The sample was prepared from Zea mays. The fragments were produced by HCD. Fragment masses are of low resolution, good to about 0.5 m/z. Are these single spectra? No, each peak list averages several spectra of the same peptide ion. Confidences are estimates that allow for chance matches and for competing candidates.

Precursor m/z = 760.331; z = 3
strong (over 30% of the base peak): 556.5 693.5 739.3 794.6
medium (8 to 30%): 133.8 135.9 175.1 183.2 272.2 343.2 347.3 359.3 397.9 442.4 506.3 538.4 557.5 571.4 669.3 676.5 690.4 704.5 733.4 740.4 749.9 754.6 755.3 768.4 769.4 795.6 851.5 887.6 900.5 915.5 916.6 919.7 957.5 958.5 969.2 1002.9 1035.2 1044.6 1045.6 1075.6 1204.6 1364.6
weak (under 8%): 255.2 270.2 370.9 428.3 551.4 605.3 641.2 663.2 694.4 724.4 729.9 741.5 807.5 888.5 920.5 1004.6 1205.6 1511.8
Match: RSDM(+15.99)YVFC(+57.02)C(+57.02)SYTHNVAPR
Certainty: near certain, 99%
Close rivals: n/a
Modifications: oxidation on M4, carbamidomethylation on C8 and carbamidomethylation on C9
Formula: C96H143N29O30S3
Intensity explained: 57%
Interpreted peaks: {"175.1": "y1", "272.2": "y2", "343.2": "y3", "442.4": "y4", "556.5": "y5", "693.5": "y6", "347.3": "y6^2", "794.6": "y7", "397.9": "y7^2", "957.5": "y8", "1044.6": "y9", "1204.6": "y10", "1364.6": "y11", "1511.8": "y12", "887.6": "y14^2", "359.3": "b3", "506.3": "b4", "669.3": "b5", "768.4": "b6", "915.5": "b7", "1075.6": "b8", "919.7": "b14^2", "969.2": "b15^2", "1004.6": "b16^2", "255.2": "y2-17", "676.5": "y6-17", "538.4": "y5-18 or b8^2", "754.6": "precursor-18^3", "557.5": "y5 13C", "694.4": "y6 13C", "769.4": "b6 13C", "795.6": "y7 13C", "916.6": "b7 13C", "958.5": "y8 13C", "1045.6": "y9 13C", "1205.6": "y10 13C"}